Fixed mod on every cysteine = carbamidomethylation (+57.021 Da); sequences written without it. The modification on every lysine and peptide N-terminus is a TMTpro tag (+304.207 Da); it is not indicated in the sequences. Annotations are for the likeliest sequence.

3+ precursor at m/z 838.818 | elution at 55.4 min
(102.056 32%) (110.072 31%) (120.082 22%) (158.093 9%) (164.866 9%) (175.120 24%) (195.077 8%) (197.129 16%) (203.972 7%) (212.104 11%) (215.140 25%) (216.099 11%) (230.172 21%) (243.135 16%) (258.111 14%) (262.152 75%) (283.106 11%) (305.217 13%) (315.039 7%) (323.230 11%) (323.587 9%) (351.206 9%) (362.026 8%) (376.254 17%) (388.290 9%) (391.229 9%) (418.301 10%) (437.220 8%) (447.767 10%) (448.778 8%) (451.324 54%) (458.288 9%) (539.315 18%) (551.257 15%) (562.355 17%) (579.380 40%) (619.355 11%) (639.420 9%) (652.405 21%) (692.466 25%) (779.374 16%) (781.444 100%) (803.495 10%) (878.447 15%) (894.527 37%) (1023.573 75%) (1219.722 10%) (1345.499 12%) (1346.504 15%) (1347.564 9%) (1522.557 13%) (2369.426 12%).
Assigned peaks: 451.324 (y1 +K) | 579.380 (y2 +Q) | 692.466 (y3 +I) | 376.254 (b1 +A) | 539.315 (b2 +Y) | 652.405 (b3 +L) | 781.444 (b4 +E) | 894.527 (b5 +L) | 1023.573 (b6 +E) | 562.355 (y2-NH3) | 803.495 (y4-NH3) | 197.129 (internal IT-H2O) | 215.140 (internal IT) | 216.099 (internal SQ) | 243.135 (internal LE) | 258.111 (internal QE) | 102.056 (immonium E) | 305.217 (intact tag)
Rank 1: AYLELEITLSQEQIQK
Confidence in the match: 0.99
Next best: n/a
Modified residues: only the fixed ones
Elemental formula: C101[13C]14H190N22[15N]4O35
Calculated monoisotopic mass: 2513.4238 Da
Explained intensity: 53%
Bonds covered: 9 of 15
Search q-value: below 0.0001
From protein: Reticulon-1 (Rtn1, Q8K0T0)
Protein positions: 663-678
Species: Mus musculus

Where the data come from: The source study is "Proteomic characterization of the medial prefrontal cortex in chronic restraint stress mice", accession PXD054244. This one is from Mus musculus. The sample: material: medial prefrontal cortex. The digesting enzyme was trypsin. Spectrometer: Orbitrap Fusion Lumos.